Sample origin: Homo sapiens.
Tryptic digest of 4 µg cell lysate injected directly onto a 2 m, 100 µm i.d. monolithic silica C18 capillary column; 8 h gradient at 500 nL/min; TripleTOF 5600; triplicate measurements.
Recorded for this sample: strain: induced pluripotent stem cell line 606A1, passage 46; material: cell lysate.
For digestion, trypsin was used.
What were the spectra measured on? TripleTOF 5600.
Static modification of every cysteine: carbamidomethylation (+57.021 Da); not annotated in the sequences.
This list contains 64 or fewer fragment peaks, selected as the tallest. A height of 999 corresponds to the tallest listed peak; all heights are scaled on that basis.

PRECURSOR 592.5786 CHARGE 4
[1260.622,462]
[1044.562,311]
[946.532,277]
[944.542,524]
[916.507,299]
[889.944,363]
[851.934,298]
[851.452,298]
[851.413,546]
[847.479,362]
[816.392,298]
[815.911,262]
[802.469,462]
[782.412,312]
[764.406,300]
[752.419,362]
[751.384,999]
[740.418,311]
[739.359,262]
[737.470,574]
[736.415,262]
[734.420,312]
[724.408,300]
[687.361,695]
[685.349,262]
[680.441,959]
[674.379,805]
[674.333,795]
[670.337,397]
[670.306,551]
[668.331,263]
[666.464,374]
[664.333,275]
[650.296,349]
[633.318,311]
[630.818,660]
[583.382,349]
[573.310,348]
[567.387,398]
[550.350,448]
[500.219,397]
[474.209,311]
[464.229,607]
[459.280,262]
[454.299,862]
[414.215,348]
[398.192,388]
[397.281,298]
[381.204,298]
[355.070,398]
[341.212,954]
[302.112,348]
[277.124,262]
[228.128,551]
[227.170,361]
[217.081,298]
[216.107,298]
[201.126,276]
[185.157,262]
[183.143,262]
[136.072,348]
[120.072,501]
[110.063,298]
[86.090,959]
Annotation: b3+ (341.212), internal IIVA (397.281), b4+ (454.299), y4+ (464.229), b5-NH3+ (550.350), b5+ (567.387), y10++ (573.310), y11++ (630.818), b6+ (666.464), y6+ (674.379), y12++ (687.361), y14++ (751.384), y7+ (802.469), y15++ (815.911), b16++ (847.479), y16++ (851.452), y8+ (916.507), y9+ (1044.562), y11+ (1260.622)
Sequence: LNIIIVAEGAIDTQNKPITSEK (prob. 0.99)
Elemental formula: C104H179N27O35
Precursor error: -8.6 ppm
Organism: Homo sapiens
Precursor neutral mass: 2366.285 Da
Residues whose order the peaks leave open: L1-I3, G9-A10, P17-I18, T19-K22